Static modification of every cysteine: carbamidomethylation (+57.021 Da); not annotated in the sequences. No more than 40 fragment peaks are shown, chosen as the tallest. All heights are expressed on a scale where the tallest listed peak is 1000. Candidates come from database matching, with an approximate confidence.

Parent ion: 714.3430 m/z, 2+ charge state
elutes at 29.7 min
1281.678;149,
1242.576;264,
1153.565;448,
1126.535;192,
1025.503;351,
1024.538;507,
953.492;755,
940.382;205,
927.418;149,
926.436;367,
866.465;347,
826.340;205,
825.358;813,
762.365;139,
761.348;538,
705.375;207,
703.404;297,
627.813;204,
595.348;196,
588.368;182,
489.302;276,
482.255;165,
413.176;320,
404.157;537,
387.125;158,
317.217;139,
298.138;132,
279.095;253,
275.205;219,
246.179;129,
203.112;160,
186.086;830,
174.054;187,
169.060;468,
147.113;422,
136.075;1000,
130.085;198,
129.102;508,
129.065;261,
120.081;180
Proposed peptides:
1) GQW[+31.9898]ASYDVTAAVK (90%)
Formula: C63H94N16O22; Intensity explained: 56%; Bond coverage: 10 of 12; From protein: tRNA nuclease WapA (wapA, Q07833); Location: 431-443; Species: Bacillus subtilis; Stretches of unproven order: G1-Q2, T9-A10
Annotation:
136.075: imm. Y
186.086: b2
953.492: y9
404.157: b3
129.102: y1-H2O
1024.538: y10
169.060: b2-NH3
147.113: y1
866.465: y8
703.404: y7
489.302: y5
1242.576: y11
279.095: internal YD
130.085: y1-NH3
588.368: y6
387.125: b3-NH3
317.217: y3
246.179: y2

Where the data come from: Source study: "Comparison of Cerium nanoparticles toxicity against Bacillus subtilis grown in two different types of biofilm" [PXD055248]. The origin of the sample is Bacillus subtilis. Sample details: strain: NCIB3610. The digestion used trypsin. Analysis was carried out on Q Exactive.